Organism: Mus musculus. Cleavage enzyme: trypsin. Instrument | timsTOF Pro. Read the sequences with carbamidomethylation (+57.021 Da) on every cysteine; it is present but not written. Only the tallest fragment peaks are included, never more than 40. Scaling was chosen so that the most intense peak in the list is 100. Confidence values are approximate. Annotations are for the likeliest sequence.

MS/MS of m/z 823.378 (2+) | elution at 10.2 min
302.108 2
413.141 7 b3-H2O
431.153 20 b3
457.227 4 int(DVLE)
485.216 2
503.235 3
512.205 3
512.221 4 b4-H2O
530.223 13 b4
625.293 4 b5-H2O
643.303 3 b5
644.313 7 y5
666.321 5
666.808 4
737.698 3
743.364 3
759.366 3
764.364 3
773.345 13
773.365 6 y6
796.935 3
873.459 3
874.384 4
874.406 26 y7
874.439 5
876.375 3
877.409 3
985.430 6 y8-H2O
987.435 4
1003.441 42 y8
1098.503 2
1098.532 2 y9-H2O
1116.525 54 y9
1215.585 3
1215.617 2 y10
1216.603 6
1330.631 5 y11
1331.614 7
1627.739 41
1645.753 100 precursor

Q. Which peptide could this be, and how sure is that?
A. EWDVLETECHSLK
Certainty: 99%

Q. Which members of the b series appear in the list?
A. b3, b4 and b5.

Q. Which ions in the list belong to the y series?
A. y5, y6, y7, y8, y9, y10 and y11.

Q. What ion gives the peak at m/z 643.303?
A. The ion b5 accounts for m/z 643.303: the first 5 residues (EWDVL), charge 1+.